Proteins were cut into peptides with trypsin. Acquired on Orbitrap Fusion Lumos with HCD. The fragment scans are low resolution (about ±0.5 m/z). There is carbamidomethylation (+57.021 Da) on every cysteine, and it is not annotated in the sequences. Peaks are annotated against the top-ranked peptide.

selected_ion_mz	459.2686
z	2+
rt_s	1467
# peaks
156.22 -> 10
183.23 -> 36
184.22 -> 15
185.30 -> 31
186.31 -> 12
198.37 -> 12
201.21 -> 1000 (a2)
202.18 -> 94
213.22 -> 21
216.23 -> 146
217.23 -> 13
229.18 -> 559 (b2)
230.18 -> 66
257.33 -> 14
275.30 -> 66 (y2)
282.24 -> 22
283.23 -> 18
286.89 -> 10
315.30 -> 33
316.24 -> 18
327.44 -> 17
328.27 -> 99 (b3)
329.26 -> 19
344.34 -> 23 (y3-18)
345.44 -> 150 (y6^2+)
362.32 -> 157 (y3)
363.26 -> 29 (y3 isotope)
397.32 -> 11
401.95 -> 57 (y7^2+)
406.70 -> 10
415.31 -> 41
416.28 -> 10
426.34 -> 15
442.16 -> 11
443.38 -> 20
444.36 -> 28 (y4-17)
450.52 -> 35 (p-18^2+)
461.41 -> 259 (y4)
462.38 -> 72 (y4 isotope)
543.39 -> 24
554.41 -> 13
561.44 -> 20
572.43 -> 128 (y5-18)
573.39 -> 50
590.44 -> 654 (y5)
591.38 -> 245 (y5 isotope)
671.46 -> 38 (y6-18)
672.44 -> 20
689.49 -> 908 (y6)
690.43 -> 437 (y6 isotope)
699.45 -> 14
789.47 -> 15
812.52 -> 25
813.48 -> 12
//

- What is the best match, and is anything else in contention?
  DLVEVSKK - very high

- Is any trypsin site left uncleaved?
  No cut occurred after K7, so the count is 1.